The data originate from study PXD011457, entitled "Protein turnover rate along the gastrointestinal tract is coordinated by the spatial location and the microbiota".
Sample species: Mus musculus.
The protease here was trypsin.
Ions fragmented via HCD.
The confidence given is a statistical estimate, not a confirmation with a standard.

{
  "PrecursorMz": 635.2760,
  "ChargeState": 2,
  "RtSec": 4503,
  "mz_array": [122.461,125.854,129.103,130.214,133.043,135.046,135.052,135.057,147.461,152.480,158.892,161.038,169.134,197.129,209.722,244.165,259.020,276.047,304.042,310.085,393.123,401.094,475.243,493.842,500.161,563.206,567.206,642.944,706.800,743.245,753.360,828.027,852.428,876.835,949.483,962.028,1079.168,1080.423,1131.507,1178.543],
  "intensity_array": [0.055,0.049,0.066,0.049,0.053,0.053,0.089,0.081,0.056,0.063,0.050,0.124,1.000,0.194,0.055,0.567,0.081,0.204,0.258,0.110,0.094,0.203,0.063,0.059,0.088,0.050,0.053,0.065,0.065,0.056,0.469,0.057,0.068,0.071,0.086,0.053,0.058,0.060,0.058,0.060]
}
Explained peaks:
244.17 y2 +PK
753.36 y6
852.43 y7 +V
949.48 y8 +P
475.24 y8 2+
129.10 y1-H2O
133.04 a1
Peptide: C[+57.0215]C[+57.0215]PVYSC[+57.0215]VPK
Confidence in the match: 90%
Mods: carbamidomethylation on C1, carbamidomethylation on C2 and carbamidomethylation on C7; Molecular formula: C53H84N14O16S3; Monoisotopic mass: 1268.5352 Da; Mass error: +1.8 ppm; Explained intensity: 27%; Cleavages seen: 4 of 9; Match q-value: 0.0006; Observed mass: 1268.537 Da; Residues the ladder does not order: Y5-V8, P9-K10